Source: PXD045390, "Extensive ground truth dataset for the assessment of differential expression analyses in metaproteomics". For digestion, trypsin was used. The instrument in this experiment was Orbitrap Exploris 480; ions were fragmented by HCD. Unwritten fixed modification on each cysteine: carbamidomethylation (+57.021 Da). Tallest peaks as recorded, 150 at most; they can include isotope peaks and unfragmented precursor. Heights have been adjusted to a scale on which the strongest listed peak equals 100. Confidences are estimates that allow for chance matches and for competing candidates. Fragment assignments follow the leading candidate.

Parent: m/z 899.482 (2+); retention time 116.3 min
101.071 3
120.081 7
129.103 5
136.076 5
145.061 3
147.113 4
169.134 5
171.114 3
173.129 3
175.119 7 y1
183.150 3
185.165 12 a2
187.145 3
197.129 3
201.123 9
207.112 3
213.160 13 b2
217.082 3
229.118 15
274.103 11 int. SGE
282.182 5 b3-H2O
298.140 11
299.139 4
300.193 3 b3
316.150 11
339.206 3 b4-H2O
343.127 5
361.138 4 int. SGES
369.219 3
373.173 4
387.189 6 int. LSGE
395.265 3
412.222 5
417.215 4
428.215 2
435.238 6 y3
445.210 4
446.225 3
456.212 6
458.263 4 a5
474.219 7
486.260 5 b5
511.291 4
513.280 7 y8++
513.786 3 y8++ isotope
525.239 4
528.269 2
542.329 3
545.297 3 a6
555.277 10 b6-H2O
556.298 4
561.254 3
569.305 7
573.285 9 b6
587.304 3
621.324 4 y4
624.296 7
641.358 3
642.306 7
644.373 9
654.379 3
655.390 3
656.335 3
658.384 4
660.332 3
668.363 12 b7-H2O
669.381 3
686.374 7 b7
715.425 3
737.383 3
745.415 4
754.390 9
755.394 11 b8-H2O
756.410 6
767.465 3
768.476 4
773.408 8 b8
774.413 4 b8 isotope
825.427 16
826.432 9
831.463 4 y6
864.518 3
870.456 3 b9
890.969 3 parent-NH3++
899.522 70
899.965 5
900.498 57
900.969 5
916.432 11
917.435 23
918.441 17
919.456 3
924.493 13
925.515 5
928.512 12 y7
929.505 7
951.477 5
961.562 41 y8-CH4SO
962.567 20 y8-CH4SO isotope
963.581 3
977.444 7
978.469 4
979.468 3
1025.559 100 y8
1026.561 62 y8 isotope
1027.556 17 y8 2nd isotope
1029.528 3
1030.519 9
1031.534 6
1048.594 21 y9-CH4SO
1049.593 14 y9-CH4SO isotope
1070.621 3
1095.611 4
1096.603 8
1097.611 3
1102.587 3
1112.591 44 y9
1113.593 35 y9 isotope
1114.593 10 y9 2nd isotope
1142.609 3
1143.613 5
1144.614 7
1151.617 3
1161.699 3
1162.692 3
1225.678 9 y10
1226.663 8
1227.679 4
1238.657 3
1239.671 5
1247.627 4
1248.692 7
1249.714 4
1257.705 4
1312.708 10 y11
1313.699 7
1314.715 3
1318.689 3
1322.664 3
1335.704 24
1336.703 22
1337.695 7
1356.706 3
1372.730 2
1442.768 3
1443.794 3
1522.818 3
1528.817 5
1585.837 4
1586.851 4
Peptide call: VLSGESLSPPPLWLM(ox)R
Confidence: secure
Molecular formula: C82H132N20O23S | Calculated mass: 1796.9495 Da | Bonds covered: 11 of 15 | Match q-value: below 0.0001 | Neutral mass: 1796.949 Da | Order taken from the database: V1-L2, G4-E5, P11-L12, L14-M15
Probably co-isolated: VESFPSNLVAGQFGFAK/2 at m/z 899.46, with y1 at 147.113, b2 at 229.118, b3 at 316.150, y5 at 569.305, y7 at 754.390, y8 at 825.427, y9 at 924.493, y11 at 1151.617, y12 at 1238.657, y13 at 1335.704